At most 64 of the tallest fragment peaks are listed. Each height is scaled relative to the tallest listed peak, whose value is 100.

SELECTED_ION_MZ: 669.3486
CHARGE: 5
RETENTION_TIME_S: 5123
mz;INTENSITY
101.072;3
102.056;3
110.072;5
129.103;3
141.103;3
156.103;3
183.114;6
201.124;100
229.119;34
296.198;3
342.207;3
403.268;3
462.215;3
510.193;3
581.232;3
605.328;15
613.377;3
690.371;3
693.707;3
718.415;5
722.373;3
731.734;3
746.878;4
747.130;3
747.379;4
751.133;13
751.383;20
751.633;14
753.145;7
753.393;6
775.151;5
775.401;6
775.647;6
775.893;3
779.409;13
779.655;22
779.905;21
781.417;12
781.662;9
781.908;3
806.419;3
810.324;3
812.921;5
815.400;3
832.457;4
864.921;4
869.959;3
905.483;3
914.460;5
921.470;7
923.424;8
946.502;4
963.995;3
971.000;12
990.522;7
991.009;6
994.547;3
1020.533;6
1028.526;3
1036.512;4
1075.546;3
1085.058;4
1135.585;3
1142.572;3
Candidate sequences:
#1 DLIDEGHAATQLVNQLHDVVVENNLSDKQK | 90%
Monoisotopic mass: 3341.6852 Da
Error: +6.4 ppm
Share of listed intensity explained: 41%
Identified fragments: 101.072 is imm(Q), 102.056 is imm(E), 110.072 is imm(H), 129.103 is y1-H2O, 201.124 is a2, 229.119 is b2, 342.207 is b3, 403.268 is y3, 605.328 is y5, 693.707 is y18^3+, 718.415 is y6, 812.921 is y14^2+, 832.457 is y7, 946.502 is y8, 990.522 is y17^2+, 1075.546 is y9, 1085.058 is b20^2+

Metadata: Taxonomy: Homo sapiens. Conditions of this sample: extract: whole proteome; method: triplex SILAC (light/medium/heavy), basic reversed-phase fractionation, Q Exactive; silac mix: light DMSO, medium lenalidomide 1 uM, heavy lenalidomide 10 uM; fraction: 14. The sample was digested using trypsin. Fragmentation used: HCD.